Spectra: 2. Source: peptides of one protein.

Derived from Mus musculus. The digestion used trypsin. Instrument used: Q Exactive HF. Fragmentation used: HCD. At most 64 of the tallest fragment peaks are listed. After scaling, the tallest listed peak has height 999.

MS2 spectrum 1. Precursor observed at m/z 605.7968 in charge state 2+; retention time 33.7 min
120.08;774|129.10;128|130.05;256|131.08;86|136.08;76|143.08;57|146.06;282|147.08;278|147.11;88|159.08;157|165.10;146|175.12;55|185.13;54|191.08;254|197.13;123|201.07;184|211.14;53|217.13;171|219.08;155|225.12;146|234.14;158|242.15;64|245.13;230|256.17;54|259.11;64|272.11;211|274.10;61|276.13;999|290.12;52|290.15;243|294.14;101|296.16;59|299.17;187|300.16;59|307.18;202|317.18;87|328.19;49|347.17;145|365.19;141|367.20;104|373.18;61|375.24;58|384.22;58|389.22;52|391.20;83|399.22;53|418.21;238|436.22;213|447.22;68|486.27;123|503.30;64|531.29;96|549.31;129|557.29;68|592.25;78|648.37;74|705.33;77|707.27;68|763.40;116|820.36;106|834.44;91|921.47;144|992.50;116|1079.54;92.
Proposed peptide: MSASADVLAMSK (prob. 99%)
What each peak is: 129.10 -> y1-18, 147.11 -> y1, 191.08 -> a2, 201.07 -> b2-18, 219.08 -> b2, 234.14 -> y2, 272.11 -> b3-18, 274.10 -> int SAD, 290.12 -> b3, 328.19 -> int DVL, 347.17 -> y3-18, 365.19 -> y3, 399.22 -> int ADVL, 418.21 -> y4-18, 436.22 -> y4, 531.29 -> y5-18, 549.31 -> y5, 648.37 -> y6, 763.40 -> y7, 834.44 -> y8, 921.47 -> y9, 992.50 -> y10, 1079.54 -> y11

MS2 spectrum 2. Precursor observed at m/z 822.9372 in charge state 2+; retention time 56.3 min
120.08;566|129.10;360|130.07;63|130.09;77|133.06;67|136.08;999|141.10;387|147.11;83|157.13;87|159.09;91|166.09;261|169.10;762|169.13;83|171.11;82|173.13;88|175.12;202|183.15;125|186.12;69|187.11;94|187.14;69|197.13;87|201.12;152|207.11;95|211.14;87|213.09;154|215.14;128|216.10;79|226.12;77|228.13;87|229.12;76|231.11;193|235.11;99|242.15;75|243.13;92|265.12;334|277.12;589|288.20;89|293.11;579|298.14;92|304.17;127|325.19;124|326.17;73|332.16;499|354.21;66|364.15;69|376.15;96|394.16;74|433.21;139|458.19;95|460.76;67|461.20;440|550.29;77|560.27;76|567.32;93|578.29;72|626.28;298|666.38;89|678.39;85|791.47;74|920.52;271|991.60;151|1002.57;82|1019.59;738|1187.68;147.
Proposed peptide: KGPAPLNLEVPAYEF (prob. 99%)
What each peak is: 120.08 -> imm F, 136.08 -> imm Y, 166.09 -> y1, 169.10 -> b2-17, 169.13 -> int VP-28, 183.15 -> int PL-28, 186.12 -> b2, 197.13 -> int VP, 201.12 -> int EV-28, 207.11 -> int AY-28, 211.14 -> int PL, 215.14 -> int LE-28, 226.12 -> int GPA, 228.13 -> int LN, 229.12 -> int EV, 235.11 -> int AY, 243.13 -> int LE, 265.12 -> int YE-28, 277.12 -> y2-18, 293.11 -> int YE, 325.19 -> int PLN, 326.17 -> int EVP, 332.16 -> int PAY, 354.21 -> b4, 364.15 -> int AYE, 458.19 -> y3, 460.76 -> b9^2+, 461.20 -> int PAYE, 567.32 -> int PLNLE, 626.28 -> y5, 666.38 -> int PLNLEV, 678.39 -> b7, 791.47 -> b8, 920.52 -> b9, 991.60 -> a10, 1019.59 -> b10, 1187.68 -> b12

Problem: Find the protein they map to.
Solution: Cytochrome b-c1 complex subunit Rieske, mitochondrial (Uqcrfs1, Q9CR68).

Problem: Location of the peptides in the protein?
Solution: MSASADVLAMSK (140-151), KGPAPLNLEVPAYEF (251-265).

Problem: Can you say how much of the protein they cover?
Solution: 27 of the 274 residues, or 10%.